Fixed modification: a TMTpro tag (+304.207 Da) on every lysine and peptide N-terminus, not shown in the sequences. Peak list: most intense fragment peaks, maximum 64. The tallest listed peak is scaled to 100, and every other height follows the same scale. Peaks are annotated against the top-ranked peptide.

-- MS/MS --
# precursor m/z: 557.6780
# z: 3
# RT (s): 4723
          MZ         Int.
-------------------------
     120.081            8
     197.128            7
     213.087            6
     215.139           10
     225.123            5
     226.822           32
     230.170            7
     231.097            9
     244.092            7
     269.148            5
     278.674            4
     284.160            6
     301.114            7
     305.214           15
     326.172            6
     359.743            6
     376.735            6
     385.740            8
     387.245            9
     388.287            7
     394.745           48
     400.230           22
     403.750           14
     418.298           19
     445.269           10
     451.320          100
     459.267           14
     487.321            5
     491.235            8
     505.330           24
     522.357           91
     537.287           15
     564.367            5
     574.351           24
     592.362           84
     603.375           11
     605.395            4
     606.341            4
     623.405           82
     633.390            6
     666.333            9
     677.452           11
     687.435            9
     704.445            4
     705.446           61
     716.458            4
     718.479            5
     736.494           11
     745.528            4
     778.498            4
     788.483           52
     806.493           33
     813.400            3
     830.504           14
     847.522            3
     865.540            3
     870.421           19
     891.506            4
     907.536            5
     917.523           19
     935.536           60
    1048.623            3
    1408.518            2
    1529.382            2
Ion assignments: 451.320 [y1], 522.357 [y2], 592.362 [b3], 623.405 [y3], 705.446 [b4], 935.536 [b6], 788.483 [b5-H2O], 806.493 [b5], 574.351 [b3-H2O], 505.330 [b2], 917.523 [b6-H2O], 418.298 [b1], 305.214 [intact tag], 736.494 [y4], 677.452 [a4], 215.139 [internal LT], 231.097 [internal TE], 687.435 [b4-H2O], 197.128 [internal LT-H2O], 359.743 [y4-H2O++], 213.087 [internal TE-H2O], 487.321 [b2-H2O], 564.367 [a3], 718.479 [y4-H2O], 907.536 [a6], 605.395 [y3-H2O], 778.498 [a5], 847.522 [y5-H2O], 865.540 [y5], 1048.623 [b7]
Candidates:
1. LSSLTELTAK (0.99)
Mods: only the fixed ones
Molecular formula: C62[13C]14H133N13[15N]4O23
Mass error: +0.6 ppm
Backbone bonds with an ion: 9 of 9
Stretches of unproven order: none

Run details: The protein sample was treated with trypsin for digestion. Data acquired on Orbitrap Fusion Lumos.